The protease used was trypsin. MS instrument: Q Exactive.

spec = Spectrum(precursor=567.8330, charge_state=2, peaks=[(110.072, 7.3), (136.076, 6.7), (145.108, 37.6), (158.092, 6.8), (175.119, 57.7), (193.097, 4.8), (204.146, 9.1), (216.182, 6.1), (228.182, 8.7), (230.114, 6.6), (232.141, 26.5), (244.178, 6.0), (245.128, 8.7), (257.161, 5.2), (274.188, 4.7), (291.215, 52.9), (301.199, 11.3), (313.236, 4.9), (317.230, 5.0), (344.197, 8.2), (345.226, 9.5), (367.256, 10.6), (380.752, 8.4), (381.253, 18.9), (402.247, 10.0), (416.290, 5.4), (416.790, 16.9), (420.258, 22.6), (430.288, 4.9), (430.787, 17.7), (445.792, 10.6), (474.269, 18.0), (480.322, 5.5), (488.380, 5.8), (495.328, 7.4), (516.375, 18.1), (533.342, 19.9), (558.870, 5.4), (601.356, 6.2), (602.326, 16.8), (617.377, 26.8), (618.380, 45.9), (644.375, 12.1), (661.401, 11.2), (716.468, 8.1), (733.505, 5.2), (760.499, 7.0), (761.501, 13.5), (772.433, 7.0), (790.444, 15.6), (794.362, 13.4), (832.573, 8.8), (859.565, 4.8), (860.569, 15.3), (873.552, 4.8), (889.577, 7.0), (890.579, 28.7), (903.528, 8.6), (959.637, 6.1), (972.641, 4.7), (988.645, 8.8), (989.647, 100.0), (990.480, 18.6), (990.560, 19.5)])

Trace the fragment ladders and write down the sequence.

Given a precursor m/z of 567.8330 and a charge of 2+, the neutral mass equals 1133.651 Da.

The y-ion series, read from the C-terminus, with a start of 19.018 (water plus a proton):
y1 291.215: +272.197 = K(+144.10)
y2 420.258: +129.043 = E
y3 533.342: +113.084 = L/I
y4 661.401: +128.059 = Q
y5 790.444: +129.043 = E
y6 903.528: +113.084 = L/I
From the end of the y ladder to the whole peptide (MH+): 231.13 = S with the terminal +144.10

b ladder, read from the N-terminal end, beginning with a proton (1.007):
b1 232.141: +231.134 = S with the terminal +144.10
b2 345.226: +113.085 = L/I
b3 474.269: +129.043 = E
b4 602.326: +128.057 = Q
MH+ minus water minus the last b ion: 514.32 = an unresolved gap

The spectrum matches (itraq4)-SIEQLEK(itraq4), whose calculated mass is 1133.654 Da. Note that the steps do not separate L from I.

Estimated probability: 99%
Assignments:
tag ion: 145.108
a1: 204.146
b1: 232.141
y1-NH3: 274.188
y1: 291.215
a2: 317.230
b2: 345.226
y2-H2O: 402.247
y2: 420.258
b3: 474.269
y3: 533.342
b4: 602.326
y4-NH3: 644.375
y4: 661.401
y5-H2O: 772.433
y5: 790.444
y6: 903.528